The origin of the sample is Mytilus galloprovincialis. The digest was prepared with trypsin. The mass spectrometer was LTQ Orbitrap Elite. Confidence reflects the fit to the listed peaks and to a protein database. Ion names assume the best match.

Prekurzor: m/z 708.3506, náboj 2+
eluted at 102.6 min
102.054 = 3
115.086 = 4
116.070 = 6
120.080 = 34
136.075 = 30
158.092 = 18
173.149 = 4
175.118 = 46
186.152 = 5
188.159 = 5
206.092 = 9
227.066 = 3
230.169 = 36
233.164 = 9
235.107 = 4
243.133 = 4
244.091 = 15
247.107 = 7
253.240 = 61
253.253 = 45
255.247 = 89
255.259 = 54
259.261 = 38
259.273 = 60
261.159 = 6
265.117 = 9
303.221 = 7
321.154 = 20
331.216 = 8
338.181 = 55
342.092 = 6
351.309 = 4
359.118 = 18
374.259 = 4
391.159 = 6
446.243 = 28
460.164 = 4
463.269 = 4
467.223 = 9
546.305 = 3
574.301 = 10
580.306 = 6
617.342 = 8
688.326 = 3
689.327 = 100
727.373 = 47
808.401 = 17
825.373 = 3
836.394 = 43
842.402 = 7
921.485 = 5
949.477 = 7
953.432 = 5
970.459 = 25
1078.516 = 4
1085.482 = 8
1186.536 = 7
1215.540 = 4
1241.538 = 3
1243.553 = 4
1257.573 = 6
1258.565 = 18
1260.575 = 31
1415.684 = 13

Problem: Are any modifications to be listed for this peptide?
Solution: The answer is yes: a TMT 6/10/11-plex tag on the N-terminus.

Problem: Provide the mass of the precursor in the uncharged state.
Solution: That works out to 1414.687 Da: (m/z − 1.00728) × 2.

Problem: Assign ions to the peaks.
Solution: 102.054 = Imm-E, 120.080 = Imm-F, 136.075 = Imm-Y, 158.092 = y1-NH3, 175.118 = y1, 230.169 = whole tag, 233.164 = internal-FI-CO, 243.133 = internal-IE, 244.091 = internal-DQ, 261.159 = internal-FI, 303.221 = a1, 321.154 = y2-NH3, 331.216 = b1, 338.181 = y2, 359.118 = internal-DQD, 391.159 = internal-QDF, 446.243 = b2, 467.223 = y3, 546.305 = a3, 574.301 = b3, 580.306 = y4, 689.327 = b4, 727.373 = y5, 808.401 = a5, 825.373 = y6-NH3, 836.394 = b5, 842.402 = y6, 921.485 = a6, 949.477 = b6, 953.432 = y7-NH3, 970.459 = y7, 1078.516 = b7, 1085.482 = y8, 1415.684 = p

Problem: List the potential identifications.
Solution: (tmt)-TDQDFIEYR
Match probability: 0.99
Also possible: none found

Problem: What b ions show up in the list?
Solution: b1, b2, b3, b4, b5, b6 and b7.